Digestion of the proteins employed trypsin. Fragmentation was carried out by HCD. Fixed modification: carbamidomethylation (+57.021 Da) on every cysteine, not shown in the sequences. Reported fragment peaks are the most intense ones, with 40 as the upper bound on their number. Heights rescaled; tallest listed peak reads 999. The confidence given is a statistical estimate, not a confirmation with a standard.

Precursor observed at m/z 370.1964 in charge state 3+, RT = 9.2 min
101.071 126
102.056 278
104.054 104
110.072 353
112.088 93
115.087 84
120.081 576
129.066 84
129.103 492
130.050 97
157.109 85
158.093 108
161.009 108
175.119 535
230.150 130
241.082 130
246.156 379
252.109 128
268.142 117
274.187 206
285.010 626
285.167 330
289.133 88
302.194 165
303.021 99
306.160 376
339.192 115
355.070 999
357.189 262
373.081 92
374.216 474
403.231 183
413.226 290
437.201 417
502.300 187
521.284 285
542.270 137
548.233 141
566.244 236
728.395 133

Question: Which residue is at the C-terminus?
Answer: That is arginine (R).

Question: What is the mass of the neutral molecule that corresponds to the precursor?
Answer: Take the m/z, subtract 1.00728, multiply what remains by 3, and you get 1107.567 Da.

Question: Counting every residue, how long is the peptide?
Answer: 9 amino acid residues.

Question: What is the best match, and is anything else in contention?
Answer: {"TKTEQFQAR": "99%"}

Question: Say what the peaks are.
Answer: y1 +R 175.12, y2 +A 246.16, y3 +Q 374.22, y4 +F 521.28, b2 +TK 230.15, y1-H2O 157.11, y1-NH3 158.09, y3-NH3 357.19, imm Q 101.07, imm E 102.06, imm R-NH3 112.09, imm F 120.08

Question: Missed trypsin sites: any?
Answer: 1: after K2.

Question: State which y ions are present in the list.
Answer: y1, y2, y3 and y4.

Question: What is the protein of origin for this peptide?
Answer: ESF1 homolog (ESF1, Q9H501), residues 837 to 845.